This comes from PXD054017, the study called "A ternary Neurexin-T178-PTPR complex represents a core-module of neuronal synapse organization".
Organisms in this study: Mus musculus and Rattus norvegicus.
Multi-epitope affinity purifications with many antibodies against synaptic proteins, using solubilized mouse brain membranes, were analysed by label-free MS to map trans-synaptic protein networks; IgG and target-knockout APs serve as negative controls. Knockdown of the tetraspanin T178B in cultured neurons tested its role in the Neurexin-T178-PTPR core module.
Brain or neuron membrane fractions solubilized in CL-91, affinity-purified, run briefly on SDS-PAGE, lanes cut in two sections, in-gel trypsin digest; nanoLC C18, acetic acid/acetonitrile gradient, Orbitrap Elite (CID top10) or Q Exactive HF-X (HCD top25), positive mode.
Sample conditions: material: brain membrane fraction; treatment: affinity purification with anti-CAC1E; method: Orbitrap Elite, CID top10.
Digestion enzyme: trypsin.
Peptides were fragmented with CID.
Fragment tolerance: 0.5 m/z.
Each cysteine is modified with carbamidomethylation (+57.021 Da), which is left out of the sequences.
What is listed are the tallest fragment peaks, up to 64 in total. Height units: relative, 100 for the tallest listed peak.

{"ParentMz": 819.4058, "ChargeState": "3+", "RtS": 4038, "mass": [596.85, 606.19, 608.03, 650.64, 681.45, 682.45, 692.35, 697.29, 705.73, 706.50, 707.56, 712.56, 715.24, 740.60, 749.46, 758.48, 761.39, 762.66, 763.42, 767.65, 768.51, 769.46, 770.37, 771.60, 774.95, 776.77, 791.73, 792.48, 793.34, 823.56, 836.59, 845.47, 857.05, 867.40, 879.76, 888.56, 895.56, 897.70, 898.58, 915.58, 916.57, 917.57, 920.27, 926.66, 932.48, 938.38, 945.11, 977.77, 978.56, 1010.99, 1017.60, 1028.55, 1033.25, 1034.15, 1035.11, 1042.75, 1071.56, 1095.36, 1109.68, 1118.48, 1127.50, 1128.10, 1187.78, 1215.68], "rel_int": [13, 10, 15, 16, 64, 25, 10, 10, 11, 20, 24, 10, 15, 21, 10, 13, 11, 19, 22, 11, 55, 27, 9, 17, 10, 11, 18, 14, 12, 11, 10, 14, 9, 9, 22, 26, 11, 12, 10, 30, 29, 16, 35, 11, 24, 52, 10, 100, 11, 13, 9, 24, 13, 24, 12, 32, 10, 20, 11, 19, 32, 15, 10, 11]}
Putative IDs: {"IHYTEMYEM(ox)LTLM(ox)SPPLGLGK": "medium", "IHYTEM(ox)YEMLTLM(ox)SPPLGLGK": "very low"}
Explained peaks (best match):
* 681.45 = y7
* 682.45 = y7 13C
* 768.51 = y8
* 769.46 = y8 13C
* 771.60 = b12(2+)
* 888.56 = b14(2+)
* 915.58 = y9
* 938.38 = b7
* 1028.55 = y10
* 1127.50 = b19(2+)